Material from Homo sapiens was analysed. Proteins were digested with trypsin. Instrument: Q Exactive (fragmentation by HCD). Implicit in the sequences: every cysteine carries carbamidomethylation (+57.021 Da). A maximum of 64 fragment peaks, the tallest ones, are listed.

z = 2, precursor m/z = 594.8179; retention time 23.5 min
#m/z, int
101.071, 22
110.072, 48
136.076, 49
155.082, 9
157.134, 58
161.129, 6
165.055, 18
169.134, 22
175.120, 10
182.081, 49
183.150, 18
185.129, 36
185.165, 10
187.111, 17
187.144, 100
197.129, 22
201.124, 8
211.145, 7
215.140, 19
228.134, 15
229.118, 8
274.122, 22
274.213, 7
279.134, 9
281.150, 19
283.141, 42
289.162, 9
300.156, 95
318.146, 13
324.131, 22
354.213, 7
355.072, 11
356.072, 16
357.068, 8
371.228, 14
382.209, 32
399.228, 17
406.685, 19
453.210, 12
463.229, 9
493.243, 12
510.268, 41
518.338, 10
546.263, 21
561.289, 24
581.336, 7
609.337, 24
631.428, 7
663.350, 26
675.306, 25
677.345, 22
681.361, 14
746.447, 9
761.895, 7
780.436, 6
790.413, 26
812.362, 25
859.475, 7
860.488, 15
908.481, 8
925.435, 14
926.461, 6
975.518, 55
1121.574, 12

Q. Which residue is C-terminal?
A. Tyrosine, written Y.

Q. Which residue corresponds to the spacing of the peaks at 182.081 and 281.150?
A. Peak-to-peak difference 99.069; matches valine (V), residue mass 99.068.

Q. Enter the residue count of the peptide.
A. Number of residues: 11.

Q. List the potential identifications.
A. AIDVPGQVQVY
Probability: 0.99

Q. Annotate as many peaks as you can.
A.
300.156: b3
157.134: a2
136.076: Y immonium
182.081: y1
283.141: PGQ internal
510.268: PGQVQ internal
185.129: b2
382.209: VPGQ internal
790.413: y7
663.350: b7-H2O
609.337: PGQVQV internal
101.071: Q immonium
281.150: y2
399.228: b4
681.361: b7
371.228: a4
908.481: b9
780.436: b8

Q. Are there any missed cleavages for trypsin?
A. None present.

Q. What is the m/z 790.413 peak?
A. Peak m/z 790.413 -> y7: the last 7 residues (PGQVQVY), charge 1+.

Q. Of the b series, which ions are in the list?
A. b2, b3, b4, b7, b8 and b9.

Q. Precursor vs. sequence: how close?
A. Computed m/z 594.8166, giving +2.2 ppm error.